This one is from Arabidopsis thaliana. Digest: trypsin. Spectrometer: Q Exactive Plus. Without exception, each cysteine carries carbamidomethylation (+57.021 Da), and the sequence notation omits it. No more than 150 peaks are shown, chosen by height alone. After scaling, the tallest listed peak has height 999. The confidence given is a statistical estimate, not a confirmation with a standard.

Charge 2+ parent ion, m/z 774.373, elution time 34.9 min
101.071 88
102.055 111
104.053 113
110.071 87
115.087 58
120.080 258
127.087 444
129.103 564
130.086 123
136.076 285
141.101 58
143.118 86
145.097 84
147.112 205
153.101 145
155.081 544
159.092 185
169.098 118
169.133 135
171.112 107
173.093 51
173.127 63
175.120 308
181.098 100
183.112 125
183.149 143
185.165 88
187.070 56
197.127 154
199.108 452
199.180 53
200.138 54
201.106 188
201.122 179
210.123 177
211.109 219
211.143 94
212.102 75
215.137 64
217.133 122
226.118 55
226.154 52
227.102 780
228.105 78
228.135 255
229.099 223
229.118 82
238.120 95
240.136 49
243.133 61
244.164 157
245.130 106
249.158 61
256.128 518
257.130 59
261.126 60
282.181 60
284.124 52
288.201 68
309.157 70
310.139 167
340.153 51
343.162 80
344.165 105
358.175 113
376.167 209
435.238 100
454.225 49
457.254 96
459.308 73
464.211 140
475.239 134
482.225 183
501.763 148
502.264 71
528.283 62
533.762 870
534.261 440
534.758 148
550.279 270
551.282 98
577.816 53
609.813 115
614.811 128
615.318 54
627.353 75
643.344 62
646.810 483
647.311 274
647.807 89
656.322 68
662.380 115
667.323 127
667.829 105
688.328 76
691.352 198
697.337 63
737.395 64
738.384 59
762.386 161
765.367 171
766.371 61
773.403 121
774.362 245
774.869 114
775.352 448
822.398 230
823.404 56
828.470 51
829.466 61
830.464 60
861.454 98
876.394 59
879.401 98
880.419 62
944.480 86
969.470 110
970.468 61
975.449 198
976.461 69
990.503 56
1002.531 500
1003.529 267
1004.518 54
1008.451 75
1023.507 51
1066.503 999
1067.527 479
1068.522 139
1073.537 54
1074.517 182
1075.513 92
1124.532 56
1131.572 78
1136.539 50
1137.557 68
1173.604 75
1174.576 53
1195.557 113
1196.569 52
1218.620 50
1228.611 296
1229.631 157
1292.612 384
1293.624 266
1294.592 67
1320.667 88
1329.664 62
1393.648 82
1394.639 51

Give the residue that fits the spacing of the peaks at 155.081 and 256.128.
The gap is 101.047, which matches threonine (T), residue mass 101.048.

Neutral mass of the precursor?
1546.731 Da, the result of (m/z minus 1.00728) times 2.

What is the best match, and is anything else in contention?
GPTPEPFCQVM[+15.9949]LR, probability 99%

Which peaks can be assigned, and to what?
101.071  imm(Q)
102.055  imm(E)
104.053  imm(M)
120.080  imm(F)
127.087  a2
155.081  b2
175.120  y1
228.135  a3
238.120  b3-H2O
256.128  b3
257.130  b3 13C
288.201  y2
435.238  y3
464.211  b5-H2O
482.225  b5
501.763  y8-CH4SO²⁺
502.264  y8-CH4SO²⁺ 13C
533.762  y8²⁺
534.261  y8²⁺ 13C
534.758  y8²⁺ 13C2
614.811  y10-CH4SO²⁺
615.318  y10-CH4SO²⁺ 13C
646.810  y10²⁺
647.311  y10²⁺ 13C
647.807  y10²⁺ 13C2
688.328  y11-H2O²⁺
697.337  y11²⁺
765.367  prec-H2O²⁺
822.398  y6
823.404  y6 13C
969.470  y7
970.468  y7 13C
1066.503  y8
1195.557  y9
1196.569  y9 13C
1228.611  y10-CH4SO
1292.612  y10
1293.624  y10 13C
1329.664  y11-CH4SO
1393.648  y11

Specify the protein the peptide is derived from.
Lactoylglutathione lyase GLX1 (GLX1, O65398), residues 142 to 154; number of other genes with the same peptide: 2.

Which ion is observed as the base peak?
m/z 1066.503: y8, the last 8 residues (PFCQVMLR), charge 1+.